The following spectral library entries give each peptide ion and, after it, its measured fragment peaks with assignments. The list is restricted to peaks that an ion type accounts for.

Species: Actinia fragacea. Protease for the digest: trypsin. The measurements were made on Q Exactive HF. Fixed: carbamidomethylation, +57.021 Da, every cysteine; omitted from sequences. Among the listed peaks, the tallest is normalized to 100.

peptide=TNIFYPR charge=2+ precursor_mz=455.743
[120.081,60] "Imm-F"
[136.075,40] "Imm-Y"
[175.119,35] "y1"
[188.102,8] "a2"
[198.087,5] "b2-H2O"
[199.071,9] "b2-NH3"
[216.097,78] "b2"
[233.164,5] "internal IF-CO"
[255.145,26] "y2-NH3"
[261.159,5] "internal IF"
[272.171,25] "y2"
[312.154,5] "b3-NH3"
[329.180,9] "b3"
[418.207,7] "y3-NH3"
[435.234,49] "y3"
[446.733,4] "precursor-H2O²⁺"
[582.302,100] "y4"
[695.386,58] "y5"
[792.403,7] "y6-NH3"
[809.428,9] "y6"
Reliability: 0.99

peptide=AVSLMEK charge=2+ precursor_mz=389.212
[102.055,12] "Imm-E"
[104.053,24] "Imm-M"
[129.102,88] "y1-H2O"
[130.086,40] "y1-NH3"
[143.118,94] "a2"
[147.112,100] "y1"
[171.112,23] "b2"
[240.134,6] "b3-H2O"
[258.144,23] "b3"
[276.155,18] "y2"
[371.227,32] "b4"
[407.195,23] "y3"
[520.277,5] "y4"
[607.310,47] "y5"
Reliability: 0.98

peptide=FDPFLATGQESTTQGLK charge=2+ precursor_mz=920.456
[101.071,8] "Imm-Q"
[120.080,33] "Imm-F"
[129.102,12] "y1-H2O"
[147.112,11] "y1"
[217.133,70] "internal PF-CO"
[245.128,100] "internal PF"
[317.217,13] "y3"
[358.211,66] "internal PFL"
[360.153,42] "b3"
[429.248,14] "internal PFLA"
[479.226,12] "a4"
[507.222,16] "b4"
[546.323,16] "y5"
[620.302,37] "b5"
[691.341,25] "b6"
[734.401,15] "y7"
[780.403,10] "y15-H2O²⁺"
[789.411,21] "y15²⁺"
[863.439,21] "y8"
[991.504,13] "y9"
[1048.523,70] "y10"
[1149.570,81] "y11"
[1202.599,15] "y12-H2O"
[1220.610,95] "y12"
[1333.695,50] "y13"
Reliability: 0.99

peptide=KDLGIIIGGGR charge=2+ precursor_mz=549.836
[101.107,17] "a1"
[175.118,39] "y1"
[286.139,9] "internal DLG"
[329.155,10] "y4-NH3"
[346.181,25] "y4"
[414.234,14] "b4"
[442.239,10] "y5-NH3"
[459.265,30] "y5"
[527.314,9] "b5"
[541.318,11] "precursor-NH3²⁺"
[572.348,48] "y6"
[685.431,76] "y7"
[953.541,9] "y10-NH3"
[970.565,100] "y10"
Reliability: 0.95

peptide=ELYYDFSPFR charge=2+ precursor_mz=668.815
[102.055,2] "a1"
[120.081,3] "Imm-F"
[136.075,100] "Imm-Y"
[175.118,7] "y1"
[215.138,51] "a2"
[225.123,6] "b2-H2O"
[243.133,24] "b2"
[249.158,2] "internal LY-CO"
[277.154,2] "internal LY"
[279.096,4] "internal YD"
[299.137,16] "internal YY-CO"
[327.133,3] "internal YY"
[388.185,5] "b3-H2O"
[402.211,10] "y3-NH3"
[406.195,3] "b3"
[419.238,17] "y3"
[442.158,7] "internal YYD"
[506.269,18] "y4"
[653.336,47] "y5"
[750.350,2] "y6-H2O"
[751.340,2] "y6-NH3"
[768.363,49] "y6"
[931.425,57] "y7"
[1094.488,34] "y8"
Reliability: 0.99